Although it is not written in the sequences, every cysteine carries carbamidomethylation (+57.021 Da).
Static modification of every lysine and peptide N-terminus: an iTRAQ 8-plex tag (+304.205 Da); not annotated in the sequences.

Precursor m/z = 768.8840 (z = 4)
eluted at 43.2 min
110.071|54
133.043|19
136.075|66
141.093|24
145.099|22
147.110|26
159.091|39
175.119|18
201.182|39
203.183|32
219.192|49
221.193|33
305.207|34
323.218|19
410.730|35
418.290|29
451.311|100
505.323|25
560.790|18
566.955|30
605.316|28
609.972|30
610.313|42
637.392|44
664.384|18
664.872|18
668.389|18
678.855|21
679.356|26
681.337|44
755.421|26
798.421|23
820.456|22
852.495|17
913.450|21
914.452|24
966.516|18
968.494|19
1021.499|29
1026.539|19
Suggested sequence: RFPDHYVHLGGDEVDFSCWK (confidence 0.90)
Modified residues: only the fixed ones
Monoisotopic mass: 3071.5173 Da
Mass error: -3.4 ppm
Cleavages seen: 8 of 19
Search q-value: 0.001
From protein: beta-N-acetylhexosaminidase (C7M84_017251, A0A423SKW6)
Taxon: Penaeus vannamei
Precursor neutral mass: 3071.507 Da
Specificity: one end was not made by the enzyme
Order not fixed by the main ion series: R1-D4, H5-Y6, V7-H8, L9-D12, V14-D15, F16-C18
Ions assigned:
- H immonium, 110.071
- C(cam) immonium, 133.043
- Y immonium, 136.075
- W immonium, 159.091
- b4 2+, 410.730
- y1, 451.311
- b6 2+, 560.790
- b12 3+, 566.955
- b13 3+, 609.972
- b13 3+ M+1, 610.313
- y2, 637.392
- b8 2+, 678.855
- b8 2+ M+1, 679.356
- b15 3+, 681.337
- b4, 820.456
- b13 2+, 914.452
- b15 2+, 1021.499

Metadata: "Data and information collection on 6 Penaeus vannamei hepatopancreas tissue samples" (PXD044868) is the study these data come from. The sample analysed here came from Penaeus vannamei. For digestion, trypsin was used. Run on Q Exactive HF.